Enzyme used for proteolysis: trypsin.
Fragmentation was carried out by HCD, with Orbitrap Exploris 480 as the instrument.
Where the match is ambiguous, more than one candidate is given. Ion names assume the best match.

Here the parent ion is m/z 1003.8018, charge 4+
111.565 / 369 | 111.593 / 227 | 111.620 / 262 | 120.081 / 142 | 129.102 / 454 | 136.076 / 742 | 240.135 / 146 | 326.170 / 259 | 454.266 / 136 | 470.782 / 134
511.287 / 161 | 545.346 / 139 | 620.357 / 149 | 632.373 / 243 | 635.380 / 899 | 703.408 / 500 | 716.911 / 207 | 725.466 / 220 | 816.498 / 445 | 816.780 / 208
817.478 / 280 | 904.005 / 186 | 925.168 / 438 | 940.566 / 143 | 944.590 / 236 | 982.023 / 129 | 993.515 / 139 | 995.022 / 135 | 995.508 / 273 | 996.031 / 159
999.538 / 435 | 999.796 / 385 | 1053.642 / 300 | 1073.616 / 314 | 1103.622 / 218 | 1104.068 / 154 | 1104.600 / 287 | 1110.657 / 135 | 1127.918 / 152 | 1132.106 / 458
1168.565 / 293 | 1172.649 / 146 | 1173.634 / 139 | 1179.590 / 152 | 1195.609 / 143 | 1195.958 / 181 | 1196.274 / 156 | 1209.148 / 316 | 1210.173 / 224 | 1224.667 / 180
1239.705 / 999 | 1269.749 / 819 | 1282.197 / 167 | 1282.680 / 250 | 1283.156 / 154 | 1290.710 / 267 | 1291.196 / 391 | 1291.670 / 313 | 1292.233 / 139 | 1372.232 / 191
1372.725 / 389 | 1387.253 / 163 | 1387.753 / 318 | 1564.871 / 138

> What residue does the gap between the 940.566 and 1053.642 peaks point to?
The observed gap, 113.076, agrees with the residue mass of leucine or isoleucine (L/I), 113.084.

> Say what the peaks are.
| m/z | ion |
|---|---|
| 545.346 | y5 |
| 632.373 | y6 +S |
| 703.408 | y7 +A |
| 816.498 | y8 +I |
| 944.590 | y9 +K |
| 1073.616 | y10 +E |
| 1269.749 | y12 +PV |
| 635.380 | y12(2+) |
| 716.911 | y13(2+) +Y |
| 1132.106 | y21(2+) |
| 1224.667 | y23(2+) +GK |
| 816.780 | y23(3+) |
| 1282.197 | y24(2+) +D |
| 1387.253 | y26(2+) +PI |
| 925.168 | y26(3+) |
| 725.466 | b7 |
| 940.566 | b9 +NT |
| 470.782 | b9(2+) |
| 1053.642 | b10 +L |
| 1110.657 | b11 +G |
| 1239.705 | b12 +E |
| 620.357 | b12(2+) |
| 1564.871 | b15 +PID |
| 904.005 | b18(2+) +GKG |
| 1173.634 | b23(2+) |
| 1209.148 | b24(2+) +A |
| 1290.710 | b25(2+) +Y |
| 1372.232 | b26(2+) +Y |
| 999.538 | precursor-NH3(4+) |
| 326.170 | int. PID |
| 454.266 | int. PVEK |
| 511.287 | int. PIDGK |
| 136.076 | imm(Y) |
| 999.796 | precursor-NH3(4+) iso1 |
| 1372.725 | b26(2+) iso1 |
| 1387.753 | y26(2+) iso1 |

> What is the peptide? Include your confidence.
  SLLGRVVNTLGEPIDGKGPIEAEAYYPVEKIASGIISR (very strong)

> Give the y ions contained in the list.
y5, y6, y7, y8, y9, y10, y12, y13, y21, y23, y24 and y26.

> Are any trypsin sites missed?
3, on the C-terminal side of R5, K17 and K30.

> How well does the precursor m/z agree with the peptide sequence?
The deviation from the calculated m/z of 1003.7993 is +2.5 ppm.